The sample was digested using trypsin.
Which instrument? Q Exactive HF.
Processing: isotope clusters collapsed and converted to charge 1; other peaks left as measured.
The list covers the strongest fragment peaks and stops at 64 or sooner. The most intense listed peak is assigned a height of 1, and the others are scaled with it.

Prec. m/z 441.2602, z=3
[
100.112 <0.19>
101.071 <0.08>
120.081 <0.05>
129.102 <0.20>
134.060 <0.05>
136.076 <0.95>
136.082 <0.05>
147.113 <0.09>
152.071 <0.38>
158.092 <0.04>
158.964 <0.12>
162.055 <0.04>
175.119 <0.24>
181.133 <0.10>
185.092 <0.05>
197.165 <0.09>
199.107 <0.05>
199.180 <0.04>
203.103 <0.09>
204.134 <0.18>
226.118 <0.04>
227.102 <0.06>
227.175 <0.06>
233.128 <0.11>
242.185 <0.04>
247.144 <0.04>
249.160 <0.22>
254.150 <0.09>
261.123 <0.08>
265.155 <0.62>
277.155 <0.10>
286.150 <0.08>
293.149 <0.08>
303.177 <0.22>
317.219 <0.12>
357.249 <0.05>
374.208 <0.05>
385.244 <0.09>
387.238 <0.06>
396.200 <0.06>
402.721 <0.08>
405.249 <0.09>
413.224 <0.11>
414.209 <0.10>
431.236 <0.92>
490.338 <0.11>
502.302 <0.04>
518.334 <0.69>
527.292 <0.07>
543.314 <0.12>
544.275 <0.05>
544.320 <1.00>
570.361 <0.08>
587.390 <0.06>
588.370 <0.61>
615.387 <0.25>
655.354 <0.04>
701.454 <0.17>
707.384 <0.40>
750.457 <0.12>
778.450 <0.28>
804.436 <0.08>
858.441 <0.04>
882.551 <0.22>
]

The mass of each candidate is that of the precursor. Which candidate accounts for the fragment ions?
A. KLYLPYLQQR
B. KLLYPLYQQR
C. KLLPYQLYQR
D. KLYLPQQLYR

Option A: KLYLPYLQQR. Matched b and y ions stand at 12 for A, 9 for B, 5 for C and 8 for D.

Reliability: 0.99
What each peak is:
* 544.320 = y4
* 136.076 = imm. Y
* 431.236 = y3
* 518.334 = b4
* 707.384 = y5
* 778.450 = b6
* 615.387 = b5
* 175.119 = y1
* 303.177 = y2
* 249.160 = int. LY-CO
* 750.457 = a6
* 490.338 = a4
* 413.224 = y3-H2O
* 233.128 = int. PY-CO
* 414.209 = y3-NH3
* 277.155 = int. LY
* 405.249 = b3
* 804.436 = y6
* 261.123 = int. PY
* 101.071 = imm. Q
* 402.721 = y6^2+
* 286.150 = y2-NH3
* 527.292 = y4-NH3
* 587.390 = a5
* 387.238 = b3-H2O
* 374.208 = int. YLP
* 242.185 = b2
* 158.092 = y1-NH3